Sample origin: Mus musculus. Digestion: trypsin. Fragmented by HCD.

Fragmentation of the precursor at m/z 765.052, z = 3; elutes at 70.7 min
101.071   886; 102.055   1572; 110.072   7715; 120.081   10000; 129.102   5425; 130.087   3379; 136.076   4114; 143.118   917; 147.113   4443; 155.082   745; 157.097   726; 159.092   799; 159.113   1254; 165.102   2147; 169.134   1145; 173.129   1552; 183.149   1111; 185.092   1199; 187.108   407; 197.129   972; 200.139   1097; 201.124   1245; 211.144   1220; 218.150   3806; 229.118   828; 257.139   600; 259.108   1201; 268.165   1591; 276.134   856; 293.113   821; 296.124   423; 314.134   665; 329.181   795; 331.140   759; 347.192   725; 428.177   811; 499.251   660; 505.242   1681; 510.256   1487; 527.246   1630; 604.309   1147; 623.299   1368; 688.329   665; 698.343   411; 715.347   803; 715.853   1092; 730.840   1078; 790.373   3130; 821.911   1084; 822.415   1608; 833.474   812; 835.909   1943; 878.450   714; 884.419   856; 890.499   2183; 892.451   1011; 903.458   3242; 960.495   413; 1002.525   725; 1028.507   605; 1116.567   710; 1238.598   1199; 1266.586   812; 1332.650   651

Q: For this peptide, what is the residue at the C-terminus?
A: That is lysine (K).

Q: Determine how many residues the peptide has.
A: Length: 19 residues.

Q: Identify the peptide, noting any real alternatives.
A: FQEGERVLC(+57.02)FHGPLLYEAK
Match confidence: 99%

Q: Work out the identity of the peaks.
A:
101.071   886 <Q immonium>; 102.055   1572 <E immonium>; 110.072   7715 <H immonium>; 120.081   10000 <F immonium>; 129.102   5425 <y1-H2O>; 130.087   3379 <y1-NH3>; 136.076   4114 <Y immonium>; 143.118   917 <?>; 147.113   4443 <y1>; 155.082   745 <internal GP>; 157.097   726 <?>; 159.092   799 <?>; 159.113   1254 <?>; 165.102   2147 <?>; 169.134   1145 <?>; 173.129   1552 <?>; 183.149   1111 <internal PL-CO>; 185.092   1199 <?>; 187.108   407 <?>; 197.129   972 <?>; 200.139   1097 <y2-H2O>; 201.124   1245 <y2-NH3>; 211.144   1220 <internal PL>; 218.150   3806 <y2>; 229.118   828 <?>; 257.139   600 <?>; 259.108   1201 <b2-NH3>; 268.165   1591 <internal GPL>; 276.134   856 <b2>; 293.113   821 <internal YE>; 296.124   423 <?>; 314.134   665 <?>; 329.181   795 <y3-H2O>; 331.140   759 <?>; 347.192   725 <y3>; 428.177   811 <?>; 499.251   660 <?>; 505.242   1681 <?>; 510.256   1487 <y4>; 527.246   1630 <?>; 604.309   1147 <?>; 623.299   1368 <?>; 688.329   665 <?>; 698.343   411 <?>; 715.347   803 <?>; 715.853   1092 <?>; 730.840   1078 <b12++>; 790.373   3130 <?>; 821.911   1084 <?>; 822.415   1608 <?>; 833.474   812 <y7>; 835.909   1943 <b14++>; 878.450   714 <?>; 884.419   856 <?>; 890.499   2183 <y8>; 892.451   1011 <b15++>; 903.458   3242 <?>; 960.495   413 <?>; 1002.525   725 <?>; 1028.507   605 <?>; 1116.567   710 <?>; 1238.598   1199 <a10>; 1266.586   812 <b10>; 1332.650   651 <?>